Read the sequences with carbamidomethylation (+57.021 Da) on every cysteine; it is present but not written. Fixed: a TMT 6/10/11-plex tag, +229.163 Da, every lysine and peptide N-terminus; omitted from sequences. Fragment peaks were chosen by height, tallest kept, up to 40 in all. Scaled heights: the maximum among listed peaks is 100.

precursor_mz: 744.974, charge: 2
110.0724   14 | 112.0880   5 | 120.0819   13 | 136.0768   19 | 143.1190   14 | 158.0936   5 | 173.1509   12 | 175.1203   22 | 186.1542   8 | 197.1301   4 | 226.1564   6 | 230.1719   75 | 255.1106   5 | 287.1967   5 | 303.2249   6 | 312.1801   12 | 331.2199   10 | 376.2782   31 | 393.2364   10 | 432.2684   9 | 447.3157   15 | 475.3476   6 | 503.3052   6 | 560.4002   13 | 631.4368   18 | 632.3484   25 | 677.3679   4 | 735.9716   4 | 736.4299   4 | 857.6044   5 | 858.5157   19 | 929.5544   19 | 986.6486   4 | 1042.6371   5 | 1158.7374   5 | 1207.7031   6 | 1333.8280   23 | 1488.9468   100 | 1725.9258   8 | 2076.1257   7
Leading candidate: TTAELIALAK
Conf.: very high
Runners-up: -
Molecular formula: C62[13C]8H123N13[15N]2O19 | Bond coverage: 8 of 9 | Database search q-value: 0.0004 | Source protein: Probable extra-cytoplasmic solute receptor (H16_B1973, Q0JZR9) | Protein positions: 139-148 | Observed mass: 1487.933 Da | Residues whose order the peaks leave open: none
Marked peaks:
  230.1719 intact tag
  303.2249 a1
  331.2199 b1
  376.2782 y1
  432.2684 b2
  447.3157 y2
  503.3052 b3
  560.4002 y3
  631.4368 y4
  632.3484 b4
  735.9716 p-H2O^2+
  857.6044 y6
  858.5157 b6
  929.5544 b7
  986.6486 y7
  1042.6371 b8
  1158.7374 y9
  1488.9468 p

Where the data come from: The sample analysed here came from Cupriavidus necator H16. The study examines how Cupriavidus necator H16 responds to nitrogen limitation, which induces PHA bioplastic production. Cells were grown 48 h in minimal gluconate medium with full or limited ammonium. They were compared by expression proteomics and by TMT-labelled thermal proteome profiling of intact cells across a heat gradient. Sample conditions: strain: H16; material: cells. The peptides result from digestion with trypsin. Spectra from Q Exactive. Fragment m/z values are singly charged equivalents where a charge could be assigned, and as recorded otherwise.